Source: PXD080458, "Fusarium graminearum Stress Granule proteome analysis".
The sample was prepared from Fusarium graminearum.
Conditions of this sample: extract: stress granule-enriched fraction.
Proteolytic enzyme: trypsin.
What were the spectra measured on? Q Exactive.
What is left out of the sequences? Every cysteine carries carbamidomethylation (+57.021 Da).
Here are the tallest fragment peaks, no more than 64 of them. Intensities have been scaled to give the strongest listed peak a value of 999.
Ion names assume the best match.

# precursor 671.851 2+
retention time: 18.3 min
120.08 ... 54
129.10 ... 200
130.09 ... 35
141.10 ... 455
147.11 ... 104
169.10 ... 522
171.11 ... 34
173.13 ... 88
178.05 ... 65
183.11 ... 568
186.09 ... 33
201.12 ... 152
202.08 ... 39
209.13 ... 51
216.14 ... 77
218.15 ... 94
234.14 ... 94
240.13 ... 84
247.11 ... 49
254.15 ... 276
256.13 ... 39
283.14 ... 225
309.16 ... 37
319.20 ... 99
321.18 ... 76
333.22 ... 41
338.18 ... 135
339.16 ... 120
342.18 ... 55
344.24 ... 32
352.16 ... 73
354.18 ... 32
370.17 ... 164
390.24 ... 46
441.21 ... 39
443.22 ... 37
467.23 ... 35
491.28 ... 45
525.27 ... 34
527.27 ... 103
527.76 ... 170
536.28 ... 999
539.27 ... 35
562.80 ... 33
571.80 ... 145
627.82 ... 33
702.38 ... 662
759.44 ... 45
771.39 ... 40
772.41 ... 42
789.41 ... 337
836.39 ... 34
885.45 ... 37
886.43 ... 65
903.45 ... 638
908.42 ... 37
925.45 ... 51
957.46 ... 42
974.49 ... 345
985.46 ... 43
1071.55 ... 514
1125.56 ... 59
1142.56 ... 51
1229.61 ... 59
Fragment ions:
y_1+ 147.11
y_2+ 218.15
y_3+ 319.20
y_4+ 390.24
y_5+ 491.28
y_7+ 702.38
y_8+ 789.41
y_9+ 903.45
y_10+ 974.49
y_11+ 1071.55
y_11++ 536.28
y_12++ 571.80
y_13+ 1229.61
b_2+ 201.12
b_12+ 1125.56
y_1-H2O+ 129.10
y_1-NH3+ 130.09
y_9-H2O+ 885.45
y_9-NH3+ 886.43
y_9-H2O++ 443.22
y_10-NH3+ 957.46
y_11-H2O++ 527.27
y_11-NH3++ 527.76
b_2-H2O+ 183.11
b_3-H2O+ 254.15
a_2+ 173.13
int AP-CO 141.10
int AP 169.10
int AN 186.09
int NS 202.08
int APA 240.13
int SAP 256.13
int PAN 283.14
int APAN 354.18
int PANS 370.17
int PANSP 467.23
Top candidate: ISAPANSPNTATAK [99%]
Modifications: none
Formula: C56H95N17O21
Explained intensity: 83%
Cleavages seen: 12 of 13
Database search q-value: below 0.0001
Taxon: Gibberella zeae
Order not fixed by the main ion series: P8-N9